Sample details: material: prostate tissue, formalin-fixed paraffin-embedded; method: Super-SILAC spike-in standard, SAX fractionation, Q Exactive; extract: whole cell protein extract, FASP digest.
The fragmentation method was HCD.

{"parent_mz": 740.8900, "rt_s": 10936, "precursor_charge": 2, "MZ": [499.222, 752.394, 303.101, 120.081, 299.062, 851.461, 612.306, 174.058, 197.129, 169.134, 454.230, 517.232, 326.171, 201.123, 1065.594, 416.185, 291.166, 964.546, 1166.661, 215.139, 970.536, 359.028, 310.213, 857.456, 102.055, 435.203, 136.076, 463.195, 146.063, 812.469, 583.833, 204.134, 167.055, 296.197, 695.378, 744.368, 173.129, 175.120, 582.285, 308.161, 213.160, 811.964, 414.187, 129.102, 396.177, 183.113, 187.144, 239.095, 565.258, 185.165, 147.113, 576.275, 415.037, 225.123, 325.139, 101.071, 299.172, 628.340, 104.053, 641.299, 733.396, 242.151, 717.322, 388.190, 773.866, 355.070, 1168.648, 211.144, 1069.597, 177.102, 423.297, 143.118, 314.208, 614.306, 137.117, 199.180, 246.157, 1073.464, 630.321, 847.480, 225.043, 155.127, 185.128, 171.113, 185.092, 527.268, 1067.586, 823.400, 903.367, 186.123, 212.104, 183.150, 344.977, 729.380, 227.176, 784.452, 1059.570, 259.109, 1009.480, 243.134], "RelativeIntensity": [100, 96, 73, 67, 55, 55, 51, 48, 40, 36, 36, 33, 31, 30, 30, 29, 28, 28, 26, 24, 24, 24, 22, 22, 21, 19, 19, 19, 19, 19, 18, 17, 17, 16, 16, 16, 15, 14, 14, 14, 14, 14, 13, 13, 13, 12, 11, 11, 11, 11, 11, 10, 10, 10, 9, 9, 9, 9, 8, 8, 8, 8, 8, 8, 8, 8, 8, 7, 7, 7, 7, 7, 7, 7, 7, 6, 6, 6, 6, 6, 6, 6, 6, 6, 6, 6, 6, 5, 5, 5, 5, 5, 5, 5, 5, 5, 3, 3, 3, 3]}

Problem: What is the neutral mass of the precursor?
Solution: 1479.765 Da, which is the difference m/z − 1.00728 multiplied by 2.

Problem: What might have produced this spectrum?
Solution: (+42.01)-MELTLVGLQYSGK
Match confidence: 99%

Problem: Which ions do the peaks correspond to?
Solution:
101.071: imm Q
102.055: imm E
104.053: imm M
129.102: y1-H2O
136.076: imm Y
143.118: GL-CO internal
146.063: a1
147.113: y1
171.113: GL internal
174.058: b1
185.165: LV-CO internal
186.123: y2-H2O
187.144: LT-CO internal
197.129: LT-H2O internal
204.134: y2
213.160: LV internal
215.139: LT internal
225.123: EL-H2O internal
242.151: LQ internal
243.134: EL internal
291.166: y3
296.197: TLV-H2O internal
299.172: GLQ internal
303.101: b2
314.208: TLV internal
388.190: a3
416.185: b3
454.230: y4
499.222: b4-H2O
517.232: b4
565.258: y5-NH3
582.285: y5
612.306: b5-H2O
630.321: b5
695.378: y6
729.380: b6
752.394: y7
851.461: y8
964.546: y9
1065.594: y10

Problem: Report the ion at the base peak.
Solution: It is b4-H2O at m/z 499.222: the first 4 residues (MELT), charge 1+ after loss of water.

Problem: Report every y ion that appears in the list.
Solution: y1, y2, y3, y4, y5, y6, y7, y8, y9 and y10.

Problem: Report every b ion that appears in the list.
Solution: b1, b2, b3, b4, b5 and b6.

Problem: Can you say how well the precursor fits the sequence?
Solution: Referenced to the computed m/z of 740.8894, the error is +0.8 ppm.